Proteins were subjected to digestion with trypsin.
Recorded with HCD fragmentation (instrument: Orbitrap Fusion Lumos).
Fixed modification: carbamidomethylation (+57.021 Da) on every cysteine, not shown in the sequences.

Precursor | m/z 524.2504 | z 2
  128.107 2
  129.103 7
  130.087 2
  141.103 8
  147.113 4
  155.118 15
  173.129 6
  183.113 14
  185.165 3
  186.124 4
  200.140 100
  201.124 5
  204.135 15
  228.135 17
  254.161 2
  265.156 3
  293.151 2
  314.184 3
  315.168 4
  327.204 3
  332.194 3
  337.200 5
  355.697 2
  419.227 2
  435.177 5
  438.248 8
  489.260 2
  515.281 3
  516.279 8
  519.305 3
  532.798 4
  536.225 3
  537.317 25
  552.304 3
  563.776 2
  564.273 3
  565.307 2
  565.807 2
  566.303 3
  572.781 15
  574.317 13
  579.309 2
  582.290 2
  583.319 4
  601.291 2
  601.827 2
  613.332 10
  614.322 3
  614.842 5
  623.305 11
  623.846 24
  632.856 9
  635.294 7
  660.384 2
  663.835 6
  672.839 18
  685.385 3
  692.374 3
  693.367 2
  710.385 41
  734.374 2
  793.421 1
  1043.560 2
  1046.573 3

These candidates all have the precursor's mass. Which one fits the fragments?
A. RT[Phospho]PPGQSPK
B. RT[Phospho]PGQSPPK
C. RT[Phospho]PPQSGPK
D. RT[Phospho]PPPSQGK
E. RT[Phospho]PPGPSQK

Candidate D.

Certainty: 0.99
Annotated peaks: 129.103 = y1-H2O, 130.087 = y1-NH3, 147.113 = y1, 186.124 = y2-H2O, 204.135 = y2, 314.184 = y3-H2O, 315.168 = y3-NH3, 332.194 = y3, 337.200 = b3-H3PO4, 355.697 = y7++, 419.227 = y4, 435.177 = b3, 516.279 = y5, 613.332 = y6, 692.374 = y7-H2O, 710.385 = y7, 793.421 = y8-H3PO4